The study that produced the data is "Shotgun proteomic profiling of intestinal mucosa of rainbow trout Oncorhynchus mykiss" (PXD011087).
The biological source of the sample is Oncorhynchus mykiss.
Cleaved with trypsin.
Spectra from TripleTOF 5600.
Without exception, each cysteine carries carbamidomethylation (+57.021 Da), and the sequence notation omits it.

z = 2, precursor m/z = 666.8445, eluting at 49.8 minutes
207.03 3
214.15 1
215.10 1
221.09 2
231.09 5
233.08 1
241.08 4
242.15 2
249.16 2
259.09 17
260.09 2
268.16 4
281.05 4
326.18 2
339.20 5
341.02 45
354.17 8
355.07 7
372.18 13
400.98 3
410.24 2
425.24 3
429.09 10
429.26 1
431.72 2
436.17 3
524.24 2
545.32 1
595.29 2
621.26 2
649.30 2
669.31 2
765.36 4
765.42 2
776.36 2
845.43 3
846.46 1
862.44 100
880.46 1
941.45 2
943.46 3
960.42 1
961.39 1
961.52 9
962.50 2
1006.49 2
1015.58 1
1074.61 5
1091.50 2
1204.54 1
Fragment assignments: 862.44 -> y8; 259.09 -> b2; 372.18 -> b3; 961.52 -> y9; 354.17 -> b3-H2O; 231.09 -> a2; 339.20 -> internal-PVAA; 1074.61 -> y10; 241.08 -> b2-H2O; 268.16 -> internal-PVA; 524.24 -> y4; 431.72 -> y8++; 242.15 -> internal-VAA; 595.29 -> y5; 649.30 -> y6-NH3; 410.24 -> internal-PVAAA; 880.46 -> b9
Best match: EEIVPVAAAYDR
Certainty: very strong
Mods: none; Monoisotopic mass: 1331.6721 Da; Precursor error: +1.7 ppm; Intensity explained: 61%; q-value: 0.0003; Taxon: Oncorhynchus mykiss; Measured neutral mass: 1331.674 Da